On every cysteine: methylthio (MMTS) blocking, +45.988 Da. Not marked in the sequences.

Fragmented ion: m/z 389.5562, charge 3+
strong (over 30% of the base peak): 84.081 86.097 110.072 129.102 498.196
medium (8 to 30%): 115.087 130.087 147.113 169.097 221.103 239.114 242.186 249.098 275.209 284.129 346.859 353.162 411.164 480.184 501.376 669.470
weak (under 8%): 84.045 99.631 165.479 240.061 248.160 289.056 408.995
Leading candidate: HTGDSPALLKK
Certainty: 0.99
Formula: C51H87N15O16 | Calculated monoisotopic mass: 1165.6455 Da | Matched intensity: 84% | Bond coverage: 6 of 10 | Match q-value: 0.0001 | From protein: Probable elongation factor 1-delta (LOC103512639, A0A3Q0IZY7) | Residues: 236-246 | Observed mass: 1165.647 Da | Residues whose order the peaks leave open: H1-T2, G3-D4, P6-A7
Fragment matches: {"Imm-K-NH3": 84.081, "Imm-L/I": 86.097, "Imm-H": 110.072, "y1-H2O": 129.102, "y1-NH3": 130.087, "y1": 147.113, "internal PA": 169.097, "b2-H2O": 221.103, "b2": 239.114, "internal LK": 242.186, "y2": 275.209, "b4": 411.164, "b5-H2O": 480.184, "b5": 498.196, "y4": 501.376, "y6": 669.470}

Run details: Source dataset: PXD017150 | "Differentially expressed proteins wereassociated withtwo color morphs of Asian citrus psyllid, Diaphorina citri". Sample source (organism): Diaphorina citri. Digestion: trypsin. What were the spectra measured on? Q Exactive.